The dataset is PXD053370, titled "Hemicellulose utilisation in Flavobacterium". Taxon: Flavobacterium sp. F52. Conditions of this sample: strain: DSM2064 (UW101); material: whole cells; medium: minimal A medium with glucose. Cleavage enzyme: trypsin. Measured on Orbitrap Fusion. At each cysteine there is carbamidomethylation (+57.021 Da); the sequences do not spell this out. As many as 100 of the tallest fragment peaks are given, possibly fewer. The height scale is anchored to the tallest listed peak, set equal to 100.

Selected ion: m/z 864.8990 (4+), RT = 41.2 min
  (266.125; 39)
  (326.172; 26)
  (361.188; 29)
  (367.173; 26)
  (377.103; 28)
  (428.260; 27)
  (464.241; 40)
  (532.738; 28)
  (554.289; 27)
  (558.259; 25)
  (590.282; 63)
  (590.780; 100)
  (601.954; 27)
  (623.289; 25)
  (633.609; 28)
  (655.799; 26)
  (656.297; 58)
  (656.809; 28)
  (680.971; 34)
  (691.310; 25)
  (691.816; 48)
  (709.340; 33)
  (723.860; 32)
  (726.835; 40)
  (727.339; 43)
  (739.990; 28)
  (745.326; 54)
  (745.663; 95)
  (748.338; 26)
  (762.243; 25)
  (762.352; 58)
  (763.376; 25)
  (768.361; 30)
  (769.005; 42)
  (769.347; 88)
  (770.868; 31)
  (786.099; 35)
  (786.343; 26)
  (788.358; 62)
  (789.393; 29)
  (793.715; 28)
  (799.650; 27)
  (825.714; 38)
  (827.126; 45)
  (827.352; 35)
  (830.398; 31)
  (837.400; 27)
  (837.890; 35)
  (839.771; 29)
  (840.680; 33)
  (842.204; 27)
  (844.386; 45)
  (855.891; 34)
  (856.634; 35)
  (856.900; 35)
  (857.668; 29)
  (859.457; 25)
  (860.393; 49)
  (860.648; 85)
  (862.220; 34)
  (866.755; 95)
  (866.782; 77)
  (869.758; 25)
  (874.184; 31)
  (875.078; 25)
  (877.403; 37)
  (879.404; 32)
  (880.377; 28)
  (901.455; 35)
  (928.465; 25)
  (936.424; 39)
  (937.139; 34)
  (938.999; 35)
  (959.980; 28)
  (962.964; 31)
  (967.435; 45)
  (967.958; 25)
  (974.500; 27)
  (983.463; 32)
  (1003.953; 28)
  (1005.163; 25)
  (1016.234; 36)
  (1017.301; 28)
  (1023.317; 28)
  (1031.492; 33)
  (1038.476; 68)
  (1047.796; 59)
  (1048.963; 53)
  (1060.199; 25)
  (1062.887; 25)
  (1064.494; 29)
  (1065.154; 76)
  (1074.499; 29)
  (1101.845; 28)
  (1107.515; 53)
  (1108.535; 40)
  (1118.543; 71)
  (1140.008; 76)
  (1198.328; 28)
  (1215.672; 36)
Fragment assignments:
745.66 b(22)+++ isotope
860.65 parent-NH3++++
1038.48 y(22)++
590.28 b(10)++
762.35 b(14)++
745.33 b(22)+++
1048.96 b(21)++
860.39 parent-H2O++++
967.44 y(20)++
727.34 b(13)++ isotope
769.01 b(23)+++
464.24 b(8)++
726.84 b(13)++
266.13 b(2)+
825.71 b(25)+++
709.34 y(14)++
1064.49 y(32)+++
837.40 y(18)++
367.17 b(3)+
655.80 b(11)++
691.31 b(12)++
Possible sequences: {"HQTIQGYVHDMAAAMEGGAAGHAGIFSNAMDVAK": "90%"}
Mass error: -4.1 ppm; Cleavages seen: 14 of 33; Observed mass: 3455.567 Da